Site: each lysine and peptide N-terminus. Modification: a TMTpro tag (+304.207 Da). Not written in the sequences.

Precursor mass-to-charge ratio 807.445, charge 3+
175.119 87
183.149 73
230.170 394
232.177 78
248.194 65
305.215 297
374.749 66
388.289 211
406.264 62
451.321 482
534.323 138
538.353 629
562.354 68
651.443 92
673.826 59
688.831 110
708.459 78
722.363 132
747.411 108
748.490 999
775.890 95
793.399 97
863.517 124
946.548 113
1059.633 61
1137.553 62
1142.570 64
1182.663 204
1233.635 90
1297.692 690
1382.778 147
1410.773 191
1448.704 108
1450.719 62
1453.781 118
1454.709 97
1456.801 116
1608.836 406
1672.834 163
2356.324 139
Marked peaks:
mz,ion
451.321,y1
538.353,y2
651.443,y3
748.490,y4
374.749,y4++
863.517,y5
406.264,b1
534.323,b4++
1182.663,b5
1297.692,b6
1410.773,b7
1672.834,b9
946.548,y6-CH4SO
1059.633,y7-CH4SO
1450.719,y10-H2O
1608.836,b9-CH4SO
1382.778,a7
305.215,cleaved tag
Proposed peptide: TKNDDDIM(ox)DPISK
How sure: 0.99
Modifications: oxidation on M8; Chemical formula: C85[13C]21H177N19[15N]6O35S; Monoisotopic mass: 2419.3086 Da; Matched intensity: 67%; Bonds covered: 10 of 12; Protein match: Serine/threonine-protein phosphatase 4 regulatory subunit 3A (Ppp4r3a, Q6P2K6); Species: Mus musculus; Neutral mass: 2419.313 Da; Residues whose order the peaks leave open: K2-D4

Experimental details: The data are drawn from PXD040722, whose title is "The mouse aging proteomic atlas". Sample organism: Mus musculus. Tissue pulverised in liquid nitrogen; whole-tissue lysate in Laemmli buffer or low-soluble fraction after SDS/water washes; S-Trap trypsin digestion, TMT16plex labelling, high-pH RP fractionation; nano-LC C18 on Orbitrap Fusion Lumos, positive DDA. Sample details: strain: C57BL/6J; genotype: wild type; mixed in run: ages 6, 15, 24 and 30 months. Cleaved with trypsin. Tandem mass spectra were obtained on Orbitrap Fusion Lumos.